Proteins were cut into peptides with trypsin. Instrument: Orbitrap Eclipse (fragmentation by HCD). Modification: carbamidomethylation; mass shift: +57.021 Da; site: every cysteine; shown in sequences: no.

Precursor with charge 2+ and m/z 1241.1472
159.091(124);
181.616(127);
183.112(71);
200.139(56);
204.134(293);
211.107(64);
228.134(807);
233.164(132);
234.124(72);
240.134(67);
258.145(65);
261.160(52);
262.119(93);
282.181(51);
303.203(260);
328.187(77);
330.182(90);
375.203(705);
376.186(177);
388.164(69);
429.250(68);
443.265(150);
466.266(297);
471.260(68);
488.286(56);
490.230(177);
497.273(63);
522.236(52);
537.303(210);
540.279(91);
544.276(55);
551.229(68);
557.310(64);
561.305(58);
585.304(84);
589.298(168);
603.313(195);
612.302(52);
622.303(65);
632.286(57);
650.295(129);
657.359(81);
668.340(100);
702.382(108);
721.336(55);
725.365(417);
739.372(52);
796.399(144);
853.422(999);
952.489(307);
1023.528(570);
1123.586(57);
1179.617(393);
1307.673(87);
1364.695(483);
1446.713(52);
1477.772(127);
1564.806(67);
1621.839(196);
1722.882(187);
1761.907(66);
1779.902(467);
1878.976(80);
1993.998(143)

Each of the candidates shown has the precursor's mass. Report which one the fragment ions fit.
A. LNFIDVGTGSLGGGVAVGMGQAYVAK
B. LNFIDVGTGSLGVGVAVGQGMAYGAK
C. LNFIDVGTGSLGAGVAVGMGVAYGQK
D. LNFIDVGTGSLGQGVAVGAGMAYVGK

Best fit: D
Ion types: b and y; matched: 15 for A, 14 for B, 16 for C and 25 for D.

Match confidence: almost certain
Labelled peaks: 204.13 y2; 303.20 y3; 466.27 y4; 537.30 y5; 668.34 y6; 725.37 y7; 796.40 y8; 853.42 y9; 952.49 y10; 1023.53 y11; 1179.62 y13; 1307.67 y14; 1364.70 y15; 1477.77 y16; 1564.81 y17; 1621.84 y18; 1722.88 y19; 1779.90 y20; 1878.98 y21; 1994.00 y22; 228.13 b2; 375.20 b3; 488.29 b4; 603.31 b5; 702.38 b6; 1761.91 y20-H2O; 211.11 b2-NH3; 471.26 b4-NH3; 585.30 b5-H2O; 200.14 a2; 233.16 internal FI-CO; 234.12 internal NF-CO; 240.13 internal VGT-H2O; 258.15 internal VGT; 261.16 internal FI; 262.12 internal NF; 328.19 internal IDV; 376.19 internal FID; 490.23 internal NFID